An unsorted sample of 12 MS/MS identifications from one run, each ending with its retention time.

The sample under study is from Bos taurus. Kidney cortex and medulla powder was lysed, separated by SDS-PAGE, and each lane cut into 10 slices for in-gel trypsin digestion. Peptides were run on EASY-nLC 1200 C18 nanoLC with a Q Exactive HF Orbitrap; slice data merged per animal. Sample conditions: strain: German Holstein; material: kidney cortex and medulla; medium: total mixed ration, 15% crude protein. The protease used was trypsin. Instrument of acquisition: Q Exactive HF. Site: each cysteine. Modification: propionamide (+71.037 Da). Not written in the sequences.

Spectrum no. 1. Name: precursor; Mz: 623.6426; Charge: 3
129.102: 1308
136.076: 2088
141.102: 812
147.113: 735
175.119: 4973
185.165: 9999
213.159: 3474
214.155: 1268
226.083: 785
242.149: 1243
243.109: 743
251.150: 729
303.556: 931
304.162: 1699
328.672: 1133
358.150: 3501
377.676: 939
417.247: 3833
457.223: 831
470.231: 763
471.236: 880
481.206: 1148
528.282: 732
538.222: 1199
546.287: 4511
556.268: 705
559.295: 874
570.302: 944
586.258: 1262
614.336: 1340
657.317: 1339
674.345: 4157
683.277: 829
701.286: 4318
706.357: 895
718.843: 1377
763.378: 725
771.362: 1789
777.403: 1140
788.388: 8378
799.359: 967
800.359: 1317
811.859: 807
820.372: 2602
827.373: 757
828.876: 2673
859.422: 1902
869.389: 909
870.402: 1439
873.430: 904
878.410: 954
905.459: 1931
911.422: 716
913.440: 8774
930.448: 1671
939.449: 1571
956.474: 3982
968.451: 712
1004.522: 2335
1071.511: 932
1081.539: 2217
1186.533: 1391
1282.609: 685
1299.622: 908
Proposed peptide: IVYGHLDDPANQEIER (prob. 0.99)
Peak labels: 175.119 [y1]; 304.162 [y2]; 417.247 [y3]; 546.287 [y4]; 674.345 [y5]; 788.388 [y6]; 859.422 [y7]; 956.474 [y8]; 1071.511 [y9]; 1186.533 [y10]; 1299.622 [y11]; 718.843 [y12^2]; 828.876 [y14^2]; 878.410 [y15^2]; 213.159 [b2]; 570.302 [b5]; 913.440 [b8]; 457.223 [b8^2]; 1081.539 [b10]; 528.282 [y4-H2O]; 657.317 [y5-NH3]; 328.672 [y5-H2O^2]; 771.362 [y6-NH3]; 939.449 [y8-NH3]; 470.231 [y8-NH3^2]; 1282.609 [y11-NH3]; 820.372 [y14-NH3^2]; 185.165 [a2]; 243.109 [internal NQ]; 251.150 [internal HL]; 358.150 [internal YGH]; 471.236 [internal YGHL]; 481.206 [internal HLDD]; 136.076 [immonium Y]
tR = 40.2 min

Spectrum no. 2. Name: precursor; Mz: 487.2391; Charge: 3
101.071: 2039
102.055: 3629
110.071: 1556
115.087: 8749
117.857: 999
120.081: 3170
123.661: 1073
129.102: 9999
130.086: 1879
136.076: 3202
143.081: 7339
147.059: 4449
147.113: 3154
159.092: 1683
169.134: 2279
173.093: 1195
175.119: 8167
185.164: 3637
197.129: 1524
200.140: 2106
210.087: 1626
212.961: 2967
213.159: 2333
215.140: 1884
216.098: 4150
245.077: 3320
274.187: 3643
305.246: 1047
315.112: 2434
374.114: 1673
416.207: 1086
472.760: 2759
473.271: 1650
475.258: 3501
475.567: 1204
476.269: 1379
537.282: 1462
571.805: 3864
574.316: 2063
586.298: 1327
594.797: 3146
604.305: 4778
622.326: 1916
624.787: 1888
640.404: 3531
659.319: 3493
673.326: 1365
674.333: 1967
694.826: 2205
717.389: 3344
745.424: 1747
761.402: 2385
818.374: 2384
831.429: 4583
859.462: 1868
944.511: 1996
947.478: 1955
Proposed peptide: AAEDELNIEGKDR (prob. 0.99)
Peak labels: 175.119 [y1]; 475.258 [y4]; 604.305 [y5]; 717.389 [y6]; 831.429 [y7]; 944.511 [y8]; 472.760 [y8^2]; 537.282 [y9^2]; 594.797 [y10^2]; 659.319 [y11^2]; 694.826 [y12^2]; 143.081 [b2]; 586.298 [y5-H2O]; 115.087 [a2]; 102.055 [immonium E]
tR = 29.9 min

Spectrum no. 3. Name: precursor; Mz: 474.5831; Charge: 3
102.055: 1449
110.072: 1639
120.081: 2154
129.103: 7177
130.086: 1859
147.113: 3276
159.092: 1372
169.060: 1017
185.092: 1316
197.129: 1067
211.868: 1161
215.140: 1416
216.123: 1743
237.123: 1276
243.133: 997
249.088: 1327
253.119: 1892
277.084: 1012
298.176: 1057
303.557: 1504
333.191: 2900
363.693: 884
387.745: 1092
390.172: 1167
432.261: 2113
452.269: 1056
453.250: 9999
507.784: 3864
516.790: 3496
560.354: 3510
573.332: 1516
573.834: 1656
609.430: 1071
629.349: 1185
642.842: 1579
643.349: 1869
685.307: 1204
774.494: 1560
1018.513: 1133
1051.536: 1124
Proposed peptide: M[Oxidation]ELEETIKVWK (prob. 0.99)
Peak labels: 147.113 [y1]; 333.191 [y2]; 432.261 [y3]; 560.354 [y4]; 774.494 [y6]; 387.745 [y6^2]; 452.269 [y7^2]; 516.790 [y8^2]; 573.332 [y9^2]; 277.084 [b2]; 390.172 [b3]; 129.103 [y1-H2O]; 130.086 [y1-NH3]; 507.784 [y8-H2O^2]; 629.349 [y10-NH3^2]; 685.307 [b6-CH4SO]; 249.088 [a2]; 453.250 [precursor-CH4SO^3]; 197.129 [internal TI-H2O]; 215.140 [internal TI]; 243.133 [internal EL]; 102.055 [immonium E]; 159.092 [immonium W]; 573.834 [y9^2 13C]
tR = 48.9 min

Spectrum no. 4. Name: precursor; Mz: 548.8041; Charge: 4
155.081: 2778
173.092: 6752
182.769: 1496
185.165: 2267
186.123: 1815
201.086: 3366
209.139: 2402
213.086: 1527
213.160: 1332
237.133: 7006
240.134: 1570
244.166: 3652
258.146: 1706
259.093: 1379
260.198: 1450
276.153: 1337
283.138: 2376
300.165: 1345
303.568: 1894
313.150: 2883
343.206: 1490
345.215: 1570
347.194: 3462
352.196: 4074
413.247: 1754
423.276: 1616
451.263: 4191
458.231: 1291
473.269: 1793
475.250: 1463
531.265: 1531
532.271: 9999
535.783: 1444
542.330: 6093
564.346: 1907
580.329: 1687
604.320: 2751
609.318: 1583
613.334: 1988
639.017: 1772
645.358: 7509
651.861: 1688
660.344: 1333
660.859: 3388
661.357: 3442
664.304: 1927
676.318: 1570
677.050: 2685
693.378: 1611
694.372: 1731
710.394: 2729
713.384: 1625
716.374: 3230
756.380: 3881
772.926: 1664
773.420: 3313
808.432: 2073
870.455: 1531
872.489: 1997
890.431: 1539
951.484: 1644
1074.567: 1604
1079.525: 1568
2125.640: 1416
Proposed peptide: LTHVLEEEQKLVQLGQAEK (prob. 0.99)
Peak labels: 276.153 [y2]; 347.194 [y3]; 475.250 [y4]; 532.271 [y5]; 645.358 [y6]; 773.420 [y7]; 872.489 [y8]; 352.196 [b3]; 451.263 [b4]; 564.346 [b5]; 951.484 [b8]; 1079.525 [b9]; 604.320 [b10^2]; 660.859 [b11^2]; 710.394 [b12^2]; 258.146 [y2-H2O]; 458.231 [y4-NH3]; 756.380 [y7-NH3]; 531.265 [b9-H2O^2]; 651.861 [b11-H2O^2]; 661.357 [b11^2 13C]
tR = 51.0 min

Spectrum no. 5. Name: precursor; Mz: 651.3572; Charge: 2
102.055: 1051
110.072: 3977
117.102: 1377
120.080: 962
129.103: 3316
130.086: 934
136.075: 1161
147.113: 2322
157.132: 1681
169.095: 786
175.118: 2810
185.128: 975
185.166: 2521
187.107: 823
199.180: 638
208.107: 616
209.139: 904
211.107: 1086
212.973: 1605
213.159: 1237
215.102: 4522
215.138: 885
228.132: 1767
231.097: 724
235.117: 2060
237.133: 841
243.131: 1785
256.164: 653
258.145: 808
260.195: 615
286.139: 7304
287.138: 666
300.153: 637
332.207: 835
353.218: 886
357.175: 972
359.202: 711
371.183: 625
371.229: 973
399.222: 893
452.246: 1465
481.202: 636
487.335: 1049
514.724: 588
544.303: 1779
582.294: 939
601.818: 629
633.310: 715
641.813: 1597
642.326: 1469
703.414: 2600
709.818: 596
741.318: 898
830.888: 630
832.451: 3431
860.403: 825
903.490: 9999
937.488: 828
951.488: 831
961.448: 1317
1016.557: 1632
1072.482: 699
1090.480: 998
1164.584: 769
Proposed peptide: VDAIAETDLAKR (prob. 0.99)
Peak labels: 175.118 [y1]; 487.335 [y4]; 703.414 [y6]; 832.451 [y7]; 903.490 [y8]; 452.246 [y8^2]; 1016.557 [y9]; 544.303 [y10^2]; 601.818 [y11^2]; 215.102 [b2]; 286.139 [b3]; 399.222 [b4]; 187.107 [a2]; 258.145 [a3]; 371.229 [a4]; 157.132 [internal AI-CO]; 185.128 [internal AI]; 231.097 [internal ET]; 256.164 [internal AIA]; 300.153 [internal DAI]; 102.055 [immonium E]
tR = 33.3 min

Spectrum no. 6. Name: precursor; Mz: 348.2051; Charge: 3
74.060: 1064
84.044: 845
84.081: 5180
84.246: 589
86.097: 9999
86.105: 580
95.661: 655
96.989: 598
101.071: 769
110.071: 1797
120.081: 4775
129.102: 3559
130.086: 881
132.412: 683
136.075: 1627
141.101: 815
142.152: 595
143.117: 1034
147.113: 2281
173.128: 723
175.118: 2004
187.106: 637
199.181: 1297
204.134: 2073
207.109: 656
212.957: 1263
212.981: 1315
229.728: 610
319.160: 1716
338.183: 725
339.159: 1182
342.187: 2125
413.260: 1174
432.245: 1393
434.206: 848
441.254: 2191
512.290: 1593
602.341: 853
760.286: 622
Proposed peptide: RGAGVAVLDGK (prob. 0.99)
Peak labels: 147.113 [y1]; 74.060 [y1^2]; 204.134 [y2]; 319.160 [y3]; 432.245 [y4]; 602.341 [y6]; 342.187 [b4]; 441.254 [b5]; 512.290 [b6]; 129.102 [y1-H2O]; 130.086 [y1-NH3]; 187.106 [y2-NH3]; 413.260 [a5]; 84.081 [immonium K-NH3]; 86.097 [immonium L/I]
tR = 22.6 min

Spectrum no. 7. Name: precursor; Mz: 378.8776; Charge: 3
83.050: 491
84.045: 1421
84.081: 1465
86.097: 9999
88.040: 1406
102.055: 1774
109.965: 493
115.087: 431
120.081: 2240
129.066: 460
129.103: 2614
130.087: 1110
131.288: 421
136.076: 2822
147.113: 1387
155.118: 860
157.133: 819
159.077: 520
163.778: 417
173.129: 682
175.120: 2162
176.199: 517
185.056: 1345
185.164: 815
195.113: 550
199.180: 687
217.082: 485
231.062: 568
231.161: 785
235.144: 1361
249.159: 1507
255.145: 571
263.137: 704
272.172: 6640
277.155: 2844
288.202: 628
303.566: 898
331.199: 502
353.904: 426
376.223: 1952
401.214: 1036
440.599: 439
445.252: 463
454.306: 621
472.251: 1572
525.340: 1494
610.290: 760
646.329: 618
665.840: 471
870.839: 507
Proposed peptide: IYVISSAEPR (prob. 0.99)
Peak labels: 175.120 [y1]; 272.172 [y2]; 401.214 [y3]; 472.251 [y4]; 277.155 [b2]; 376.223 [b3]; 255.145 [y2-NH3]; 249.159 [a2]; 159.077 [internal SA]; 235.144 [internal YV-CO]; 263.137 [internal YV]; 84.045 [immonium E-H2O]; 86.097 [immonium L/I]; 102.055 [immonium E]; 136.076 [immonium Y]
tR = 38.0 min

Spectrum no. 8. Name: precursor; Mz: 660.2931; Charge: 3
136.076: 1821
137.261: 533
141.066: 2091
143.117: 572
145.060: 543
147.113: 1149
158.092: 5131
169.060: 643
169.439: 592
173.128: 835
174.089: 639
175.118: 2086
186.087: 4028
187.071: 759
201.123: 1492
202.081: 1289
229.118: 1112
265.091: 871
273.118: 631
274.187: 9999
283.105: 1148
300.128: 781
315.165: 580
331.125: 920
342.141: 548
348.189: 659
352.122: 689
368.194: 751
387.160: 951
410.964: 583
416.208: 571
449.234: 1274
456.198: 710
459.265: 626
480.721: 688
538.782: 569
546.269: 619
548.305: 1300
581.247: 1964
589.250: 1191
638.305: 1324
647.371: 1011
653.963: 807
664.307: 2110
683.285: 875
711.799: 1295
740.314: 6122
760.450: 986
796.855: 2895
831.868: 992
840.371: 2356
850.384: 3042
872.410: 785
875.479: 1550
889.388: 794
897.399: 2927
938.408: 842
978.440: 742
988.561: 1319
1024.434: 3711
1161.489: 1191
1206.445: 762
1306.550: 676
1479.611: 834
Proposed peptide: NANSLGGGFHCWTCDVR (prob. 0.99)
Peak labels: 175.118 [y1]; 274.187 [y2]; 664.307 [y5]; 850.384 [y6]; 1024.434 [y7]; 1161.489 [y8]; 581.247 [y8^2]; 683.285 [y10^2]; 711.799 [y11^2]; 1479.611 [y12]; 740.314 [y12^2]; 796.855 [y13^2]; 840.371 [y14^2]; 897.399 [y15^2]; 186.087 [b2]; 300.128 [b3]; 387.160 [b4]; 831.868 [y14-NH3^2]; 169.060 [b2-NH3]; 283.105 [b3-NH3]; 938.408 [b10-NH3]; 158.092 [a2]; 173.128 [internal SL-CO]; 201.123 [internal SL]; 273.118 [internal ANS]; 315.165 [internal NSL]
Looks chimeric with: SGGELDIVVTSNK (2+), giving 145.060 [b2]; 147.113 [y1]; 202.081 [b3]; 331.125 [b4]; 348.189 [y3]; 449.234 [y4]; 548.305 [y5]; 647.371 [y6]; 760.450 [y7]; 875.479 [y8]; 988.561 [y9]
tR = 44.8 min

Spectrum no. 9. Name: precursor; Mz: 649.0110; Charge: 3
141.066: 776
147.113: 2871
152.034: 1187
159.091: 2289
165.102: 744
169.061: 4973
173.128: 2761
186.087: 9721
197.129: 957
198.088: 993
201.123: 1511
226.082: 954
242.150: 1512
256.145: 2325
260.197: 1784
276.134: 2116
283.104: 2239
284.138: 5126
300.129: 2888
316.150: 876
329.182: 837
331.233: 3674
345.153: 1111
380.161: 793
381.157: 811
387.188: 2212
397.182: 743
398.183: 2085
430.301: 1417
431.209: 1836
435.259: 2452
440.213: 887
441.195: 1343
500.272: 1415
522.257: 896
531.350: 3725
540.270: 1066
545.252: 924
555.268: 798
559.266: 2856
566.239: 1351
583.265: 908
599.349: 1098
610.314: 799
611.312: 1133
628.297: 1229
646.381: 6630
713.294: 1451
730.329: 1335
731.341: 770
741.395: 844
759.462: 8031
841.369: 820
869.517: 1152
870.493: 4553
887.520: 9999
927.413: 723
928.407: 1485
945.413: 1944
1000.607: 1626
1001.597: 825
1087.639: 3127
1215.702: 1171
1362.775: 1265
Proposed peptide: GQNPWFQSIQIDTVAIK (prob. 0.99)
Peak labels: 147.113 [y1]; 260.197 [y2]; 331.233 [y3]; 430.301 [y4]; 531.350 [y5]; 646.381 [y6]; 759.462 [y7]; 887.520 [y8]; 1000.607 [y9]; 1087.639 [y10]; 1215.702 [y11]; 1362.775 [y12]; 186.087 [b2]; 300.129 [b3]; 397.182 [b4]; 583.265 [b5]; 730.329 [b6]; 945.413 [b8]; 869.517 [y8-H2O]; 870.493 [y8-NH3]; 435.259 [y8-H2O^2]; 599.349 [y11-H2O^2]; 169.061 [b2-NH3]; 283.104 [b3-NH3]; 380.161 [b4-NH3]; 566.239 [b5-NH3]; 713.294 [b6-NH3]; 841.369 [b7-NH3]; 927.413 [b8-H2O]; 928.407 [b8-NH3]; 555.268 [a5]; 173.128 [internal SI-CO]; 201.123 [internal SI]; 242.150 [internal IQ]; 256.145 [internal PW-CO]; 276.134 [internal FQ]; 284.138 [internal PW]; 316.150 [internal DTV]; 329.182 [internal QSI]; 387.188 [internal DTVA]; 398.183 [internal NPW]; 431.209 [internal PWF]; 545.252 [internal NPWF]; 559.266 [internal PWFQ]; 159.091 [immonium W]
tR = 73.3 min

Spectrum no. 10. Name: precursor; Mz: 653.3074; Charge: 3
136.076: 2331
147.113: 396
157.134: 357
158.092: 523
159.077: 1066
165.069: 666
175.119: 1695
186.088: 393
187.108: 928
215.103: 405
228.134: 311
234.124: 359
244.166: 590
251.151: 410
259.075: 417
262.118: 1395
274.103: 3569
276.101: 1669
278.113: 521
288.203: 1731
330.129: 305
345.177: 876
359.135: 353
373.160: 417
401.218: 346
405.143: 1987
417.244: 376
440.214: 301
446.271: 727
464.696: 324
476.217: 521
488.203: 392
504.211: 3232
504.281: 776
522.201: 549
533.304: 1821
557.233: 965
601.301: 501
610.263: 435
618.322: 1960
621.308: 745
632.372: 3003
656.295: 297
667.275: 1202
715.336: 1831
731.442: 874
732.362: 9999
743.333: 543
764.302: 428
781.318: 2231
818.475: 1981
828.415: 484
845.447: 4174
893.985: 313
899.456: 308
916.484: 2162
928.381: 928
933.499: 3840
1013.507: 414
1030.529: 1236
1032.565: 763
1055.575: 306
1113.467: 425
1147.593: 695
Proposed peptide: M[Oxidation]QEVYNFNAINNSEIR (prob. 0.99)
Peak labels: 175.119 [y1]; 288.203 [y2]; 417.244 [y3]; 504.281 [y4]; 618.322 [y5]; 732.362 [y6]; 845.447 [y7]; 916.484 [y8]; 1030.529 [y9]; 276.101 [b2]; 405.143 [b3]; 504.211 [b4]; 667.275 [b5]; 781.318 [b6]; 928.381 [b7]; 1113.467 [b9]; 158.092 [y1-NH3]; 715.336 [y6-NH3]; 828.415 [y7-NH3]; 899.456 [y8-NH3]; 1013.507 [y9-NH3]; 259.075 [b2-NH3]; 440.214 [b4-CH4SO]; 476.217 [a4]; 186.088 [internal NA]; 228.134 [internal IN]; 234.124 [internal NF-CO]; 262.118 [internal NF]; 278.113 [internal YN]; 136.076 [immonium Y]
tR = 50.5 min

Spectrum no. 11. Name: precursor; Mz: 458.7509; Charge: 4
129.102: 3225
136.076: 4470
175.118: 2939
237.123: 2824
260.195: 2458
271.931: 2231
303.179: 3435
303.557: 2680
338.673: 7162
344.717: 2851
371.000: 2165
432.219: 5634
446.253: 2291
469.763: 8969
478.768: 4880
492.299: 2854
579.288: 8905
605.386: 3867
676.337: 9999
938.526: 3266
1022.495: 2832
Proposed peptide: VRHVITYSLSPFEQR (prob. 0.99)
Peak labels: 175.118 [y1]; 303.179 [y2]; 432.219 [y3]; 579.288 [y4]; 676.337 [y5]; 338.673 [y5^2]; 492.299 [b4]; 605.386 [b5]; 478.768 [b8^2]; 344.717 [b6-H2O^2]; 938.526 [b8-H2O]; 469.763 [b8-H2O^2]; 136.076 [immonium Y]
tR = 43.4 min

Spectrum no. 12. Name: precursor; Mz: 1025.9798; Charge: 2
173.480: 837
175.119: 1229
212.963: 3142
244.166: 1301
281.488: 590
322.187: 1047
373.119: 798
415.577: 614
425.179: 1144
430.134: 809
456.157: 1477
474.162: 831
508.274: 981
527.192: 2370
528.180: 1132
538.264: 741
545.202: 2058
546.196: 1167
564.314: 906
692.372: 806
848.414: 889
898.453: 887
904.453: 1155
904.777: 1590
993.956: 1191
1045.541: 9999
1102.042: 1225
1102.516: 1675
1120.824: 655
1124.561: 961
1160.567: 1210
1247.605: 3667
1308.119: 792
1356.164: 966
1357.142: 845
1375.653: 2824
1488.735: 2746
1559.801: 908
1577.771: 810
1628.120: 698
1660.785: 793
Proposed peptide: ENM[Oxidation]TALQSDPQQQELFR (prob. 0.99)
Peak labels: 175.119 [y1]; 322.187 [y2]; 564.314 [y4]; 692.372 [y5]; 1045.541 [y8]; 1160.567 [y9]; 1247.605 [y10]; 1375.653 [y11]; 1488.735 [y12]; 1559.801 [y13]; 373.119 [b3-H2O]; 474.162 [b4-H2O]; 545.202 [b5-H2O]
tR = 46.4 min